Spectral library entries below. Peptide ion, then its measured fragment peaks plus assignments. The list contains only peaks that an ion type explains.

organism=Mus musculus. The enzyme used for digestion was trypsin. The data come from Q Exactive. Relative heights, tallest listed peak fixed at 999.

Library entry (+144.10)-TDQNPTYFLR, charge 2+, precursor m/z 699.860
120.081 / 192 <Imm-F>
136.076 / 349 <Imm-Y>
145.108 / 672 <cleaved tag>
158.092 / 207 <y1-17>
175.119 / 965 <y1>
199.108 / 110 <internal-PT>
212.103 / 177 <internal-NP>
218.161 / 371 <a1>
246.156 / 347 <b1>
271.176 / 148 <y2-17>
288.203 / 95 <y2>
361.183 / 643 <b2>
418.246 / 117 <y3-17>
435.271 / 127 <y3>
461.249 / 111 <a3>
489.242 / 289 <b3>
509.242 / 96 <internal-PTYF>
575.287 / 120 <a4>
598.335 / 103 <y4>
603.286 / 528 <b4>
779.413 / 131 <y6-17>
783.377 / 213 <b6-18>
796.435 / 999 <y6>
801.389 / 121 <b6>
893.450 / 124 <y7-17>
910.479 / 370 <y7>
1021.513 / 275 <y8-17>
1038.536 / 661 <y8>
1153.562 / 432 <y9>
Confidence in the match: 99%

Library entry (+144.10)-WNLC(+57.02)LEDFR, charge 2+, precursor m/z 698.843
102.055 / 108 <Imm-E>
120.081 / 999 <Imm-F>
133.043 / 165 <Imm-C(cam)>
145.108 / 752 <cleaved tag>
158.092 / 182 <y1-17>
159.092 / 482 <Imm-W>
175.119 / 981 <y1>
322.187 / 653 <y2>
331.186 / 130 <b1>
445.231 / 100 <b2>
1066.489 / 137 <y8>
Confidence in the match: 90%

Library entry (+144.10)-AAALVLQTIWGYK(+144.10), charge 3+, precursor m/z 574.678
136.076 / 82 <Imm-Y>
145.108 / 131 <cleaved tag>
159.092 / 292 <Imm-W>
187.144 / 77 <internal-TI-28>
215.139 / 53 <internal-TI>
242.150 / 75 <internal-LQ>
287.183 / 54 <b2>
291.215 / 460 <y1>
340.680 / 121 <y4-17(2+)>
358.221 / 330 <b3>
443.309 / 107 <a4>
454.279 / 311 <y2>
471.305 / 952 <b4>
511.300 / 709 <y3>
542.377 / 51 <a5>
570.373 / 999 <b5>
680.355 / 60 <y4-17>
683.457 / 313 <b6>
697.380 / 814 <y4>
810.463 / 80 <y5>
894.556 / 163 <b8-18>
911.511 / 73 <y6>
Confidence in the match: 99%

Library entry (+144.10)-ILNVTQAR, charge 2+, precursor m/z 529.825
145.108 / 417 <cleaved tag>
158.092 / 125 <y1-17>
175.119 / 598 <y1>
229.129 / 43 <y2-17>
230.198 / 96 <a1>
246.156 / 162 <y2>
258.193 / 193 <b1>
357.187 / 45 <y3-17>
371.277 / 40 <b2>
374.214 / 35 <y3>
458.236 / 53 <y4-17>
475.263 / 142 <y4>
485.320 / 168 <b3>
521.312 / 51 <prec-17(2+)>
574.331 / 133 <y5>
584.390 / 96 <b4>
667.428 / 47 <b5-18>
671.347 / 57 <y6-17>
688.373 / 393 <y6>
801.458 / 999 <y7>
Confidence in the match: 99%

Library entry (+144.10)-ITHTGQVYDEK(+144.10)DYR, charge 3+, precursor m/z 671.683
110.071 / 153 <Imm-H>
136.076 / 87 <Imm-Y>
145.109 / 359 <cleaved tag>
158.092 / 41 <y1-17>
175.119 / 180 <y1>
186.088 / 43 <internal-GQ>
211.119 / 36 <internal-TH-28>
230.198 / 44 <a1>
239.114 / 213 <internal-TH>
258.193 / 85 <b1>
287.135 / 47 <internal-TGQ>
321.155 / 70 <y2-17>
327.687 / 46 <b5(2+)>
338.182 / 999 <y2>
340.162 / 33 <internal-THT>
359.240 / 50 <b2>
382.711 / 36 <b6-18(2+)>
388.233 / 43 <internal-K(+144.10)D>
391.717 / 92 <b6(2+)>
427.727 / 73 <y5(2+)>
468.306 / 71 <a3>
496.300 / 55 <b3>
517.273 / 124 <internal-DEK(+144.10)>
632.300 / 49 <internal-DEK(+144.10)D>
654.368 / 58 <b5>
708.848 / 33 <y10(2+)>
725.407 / 42 <y4>
759.370 / 52 <y11(2+)>
782.424 / 57 <b6>
818.895 / 31 <y12-18(2+)>
838.434 / 45 <b12(2+)>
854.448 / 121 <y5>
969.476 / 83 <y6>
1132.538 / 145 <y7>
1231.607 / 62 <y8>
1416.691 / 76 <y10>
1517.738 / 56 <y11>
Confidence in the match: 99%